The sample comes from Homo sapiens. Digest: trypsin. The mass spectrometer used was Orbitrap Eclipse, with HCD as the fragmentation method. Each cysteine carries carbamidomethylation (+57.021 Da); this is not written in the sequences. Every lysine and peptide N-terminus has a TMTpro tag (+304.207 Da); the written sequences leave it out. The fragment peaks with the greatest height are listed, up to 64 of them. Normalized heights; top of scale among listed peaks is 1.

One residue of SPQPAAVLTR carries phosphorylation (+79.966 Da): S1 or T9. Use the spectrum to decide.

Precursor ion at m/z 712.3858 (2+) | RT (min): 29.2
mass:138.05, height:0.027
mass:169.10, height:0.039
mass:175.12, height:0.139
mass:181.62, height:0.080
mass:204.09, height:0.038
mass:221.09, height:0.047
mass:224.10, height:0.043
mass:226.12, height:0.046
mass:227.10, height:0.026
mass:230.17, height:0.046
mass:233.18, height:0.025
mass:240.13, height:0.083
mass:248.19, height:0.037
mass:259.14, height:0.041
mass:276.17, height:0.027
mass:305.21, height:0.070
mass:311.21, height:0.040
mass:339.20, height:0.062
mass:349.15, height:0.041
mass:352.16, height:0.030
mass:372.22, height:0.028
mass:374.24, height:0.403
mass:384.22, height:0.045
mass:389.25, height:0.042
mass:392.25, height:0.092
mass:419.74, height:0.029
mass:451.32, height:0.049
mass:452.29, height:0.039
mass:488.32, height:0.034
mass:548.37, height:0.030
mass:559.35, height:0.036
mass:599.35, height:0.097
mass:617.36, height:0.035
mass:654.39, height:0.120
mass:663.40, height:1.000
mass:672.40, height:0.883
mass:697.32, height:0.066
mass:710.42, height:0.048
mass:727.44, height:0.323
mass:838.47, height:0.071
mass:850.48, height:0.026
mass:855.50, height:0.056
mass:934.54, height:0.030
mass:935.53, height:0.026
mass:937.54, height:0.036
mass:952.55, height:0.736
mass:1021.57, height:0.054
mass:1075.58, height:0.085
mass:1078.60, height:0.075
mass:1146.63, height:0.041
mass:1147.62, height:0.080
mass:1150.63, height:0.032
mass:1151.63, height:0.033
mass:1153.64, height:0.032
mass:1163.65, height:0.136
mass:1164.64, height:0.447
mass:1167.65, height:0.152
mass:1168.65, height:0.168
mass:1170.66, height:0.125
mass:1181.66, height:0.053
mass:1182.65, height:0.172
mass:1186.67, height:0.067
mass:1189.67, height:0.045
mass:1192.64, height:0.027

A modification at S1 accounts for b3+ at 697.32, y7+ at 727.44 and y9+ at 952.55, whereas one at T9 does not. The answer is S1, corresponding to S[+79.9663]PQPAAVLTR.

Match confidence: 99%
Peak assignments: 175.12 y1+, 240.13 internal PAA, 259.14 y2-NH3+, 276.17 y2+, 305.21 intact tag, 339.20 internal PAAV, 372.22 y3-NH3+, 389.25 y3+, 419.74 y8-NH3++, 452.29 internal PAAVL, 488.32 y4+, 559.35 y5+, 599.35 b3-H3PO4+, 663.40 prec-H3PO4++, 697.32 b3+, 710.42 y7-NH3+, 727.44 y7+, 838.47 b6-H3PO4+, 855.50 y8+, 934.54 y9-H2O+, 935.53 y9-NH3+, 937.54 b7-H3PO4+, 952.55 y9+